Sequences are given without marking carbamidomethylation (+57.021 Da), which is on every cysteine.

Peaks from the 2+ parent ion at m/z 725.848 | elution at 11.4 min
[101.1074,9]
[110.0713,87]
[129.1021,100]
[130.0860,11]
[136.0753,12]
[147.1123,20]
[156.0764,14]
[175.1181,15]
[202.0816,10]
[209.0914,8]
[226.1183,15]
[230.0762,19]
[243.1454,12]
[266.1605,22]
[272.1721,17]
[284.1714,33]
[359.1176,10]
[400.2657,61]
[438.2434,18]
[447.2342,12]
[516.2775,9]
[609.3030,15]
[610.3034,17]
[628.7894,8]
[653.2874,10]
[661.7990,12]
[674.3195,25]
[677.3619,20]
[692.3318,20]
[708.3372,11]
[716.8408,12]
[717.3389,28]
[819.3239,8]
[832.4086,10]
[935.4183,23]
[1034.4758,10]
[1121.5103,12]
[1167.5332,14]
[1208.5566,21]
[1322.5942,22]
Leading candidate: KNSSVNEGSTYHK 99%
Mods: none
Calculated monoisotopic mass: 1449.6848 Da
Protein match: Protein phosphatase 1 regulatory subunit 12A (PPP1R12A, O14974)
Protein positions: 539-551
Organism: Homo sapiens
Measured neutral mass: 1449.681 Da
Residues whose order the peaks leave open: N6-E7, G8-T10
Fragment assignments: 129.1021 -> y(1)-18, 110.0713 -> imm(H), 284.1714 -> y(2), 717.3389 -> prec-17^2+, 674.3195 -> y(6)-18, 935.4183 -> y(8), 1322.5942 -> y(12), 266.1605 -> y(2)-18, 1208.5566 -> y(11), 692.3318 -> y(6), 147.1123 -> y(1), 226.1183 -> b(2)-17, 1167.5332 -> b(11), 136.0753 -> imm(Y), 243.1454 -> b(2), 661.7990 -> y(12)^2+, 447.2342 -> y(3), 1121.5103 -> y(10), 716.8408 -> prec-18^2+, 130.0860 -> y(1)-17, 202.0816 -> NS internal, 653.2874 -> y(12)-17^2+, 1034.4758 -> y(9), 516.2775 -> b(5), 101.1074 -> a(1)

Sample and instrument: The biological source of the sample is Homo sapiens. The sample: run type: fraction series; strain: MHCC97H; material: cells; health: hepatocellular carcinoma; method: Q Exactive, data-dependent LC-MS/MS. Peptides were fragmented with HCD.